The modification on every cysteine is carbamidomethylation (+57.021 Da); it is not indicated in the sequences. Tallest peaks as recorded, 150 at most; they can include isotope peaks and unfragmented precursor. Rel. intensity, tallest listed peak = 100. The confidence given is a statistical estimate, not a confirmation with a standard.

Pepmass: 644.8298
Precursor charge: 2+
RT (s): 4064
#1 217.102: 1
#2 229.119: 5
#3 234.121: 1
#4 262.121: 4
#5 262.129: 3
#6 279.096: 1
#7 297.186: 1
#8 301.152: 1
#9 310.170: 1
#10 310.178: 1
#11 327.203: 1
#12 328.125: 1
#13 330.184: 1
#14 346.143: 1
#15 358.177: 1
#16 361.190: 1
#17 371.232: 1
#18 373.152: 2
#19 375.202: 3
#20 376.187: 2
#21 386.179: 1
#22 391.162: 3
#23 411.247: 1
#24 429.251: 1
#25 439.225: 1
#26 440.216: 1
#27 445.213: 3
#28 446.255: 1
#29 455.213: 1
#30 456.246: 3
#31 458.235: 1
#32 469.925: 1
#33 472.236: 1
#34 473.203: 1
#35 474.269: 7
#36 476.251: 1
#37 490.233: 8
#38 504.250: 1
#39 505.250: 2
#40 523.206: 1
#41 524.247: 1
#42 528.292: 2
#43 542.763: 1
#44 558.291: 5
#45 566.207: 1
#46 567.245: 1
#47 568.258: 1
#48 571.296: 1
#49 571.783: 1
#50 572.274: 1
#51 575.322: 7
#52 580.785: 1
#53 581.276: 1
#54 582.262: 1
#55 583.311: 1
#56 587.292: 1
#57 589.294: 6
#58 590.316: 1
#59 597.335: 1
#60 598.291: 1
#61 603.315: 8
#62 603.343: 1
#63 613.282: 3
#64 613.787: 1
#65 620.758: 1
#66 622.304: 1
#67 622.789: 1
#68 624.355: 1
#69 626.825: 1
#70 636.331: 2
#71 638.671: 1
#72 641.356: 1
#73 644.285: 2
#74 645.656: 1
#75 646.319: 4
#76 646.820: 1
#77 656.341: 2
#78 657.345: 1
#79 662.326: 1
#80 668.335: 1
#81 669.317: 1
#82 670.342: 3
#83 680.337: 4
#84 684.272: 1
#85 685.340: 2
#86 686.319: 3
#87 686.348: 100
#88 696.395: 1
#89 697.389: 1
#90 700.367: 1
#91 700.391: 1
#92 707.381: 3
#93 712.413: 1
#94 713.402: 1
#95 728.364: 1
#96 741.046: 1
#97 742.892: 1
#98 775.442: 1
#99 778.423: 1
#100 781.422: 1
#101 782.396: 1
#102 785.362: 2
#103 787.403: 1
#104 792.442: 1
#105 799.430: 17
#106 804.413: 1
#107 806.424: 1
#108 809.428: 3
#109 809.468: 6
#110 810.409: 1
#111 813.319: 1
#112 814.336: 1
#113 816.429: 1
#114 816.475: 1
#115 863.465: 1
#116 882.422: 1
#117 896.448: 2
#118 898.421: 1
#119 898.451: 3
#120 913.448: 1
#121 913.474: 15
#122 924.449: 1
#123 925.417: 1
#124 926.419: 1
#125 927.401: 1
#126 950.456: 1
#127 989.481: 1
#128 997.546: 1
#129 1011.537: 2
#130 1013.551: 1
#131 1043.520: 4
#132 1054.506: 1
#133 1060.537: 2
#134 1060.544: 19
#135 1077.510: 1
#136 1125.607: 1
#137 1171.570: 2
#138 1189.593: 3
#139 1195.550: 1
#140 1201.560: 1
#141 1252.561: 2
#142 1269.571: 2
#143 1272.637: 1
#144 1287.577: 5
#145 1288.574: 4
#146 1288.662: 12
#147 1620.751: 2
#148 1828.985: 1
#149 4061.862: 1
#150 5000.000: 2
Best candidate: VEFNLPDLEGR
Estimated probability: 0.99
Theoretical neutral mass: 1287.6459 Da | Mass error: -0.7 ppm | Intensity explained: 61% | Bond coverage: 7 of 10 | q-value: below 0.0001 | Measured neutral mass: 1287.645 Da | Stretches of unproven order: L8-R11
Ions assigned: 229.119 b2; 262.121 internal FN; 358.177 b3-H2O; 373.152 internal EFN-H2O; 375.202 internal FNL; 376.187 b3; 391.162 internal EFN; 440.216 internal NLPD; 455.213 internal PDLE; 473.203 b4-NH3; 474.269 y4; 490.233 b4; 504.250 internal EFNL; 572.274 y5-NH3; 575.322 a5; 589.294 y5; 603.315 b5; 668.335 y6-H2O; 669.317 y6-NH3; 686.348 y6; 700.367 b6; 781.422 y7-H2O; 799.430 y7; 896.448 y8-NH3; 913.474 y8; 1043.520 y9-NH3; 1060.544 y9; 1171.570 y10-H2O; 1189.593 y10; 1288.662 parent

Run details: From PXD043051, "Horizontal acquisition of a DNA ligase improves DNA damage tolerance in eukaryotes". The specimen is from Adineta vaga. Recorded for this sample: material: whole animal soluble protein extract. The digestion used trypsin. Spectrometer: timsTOF Pro.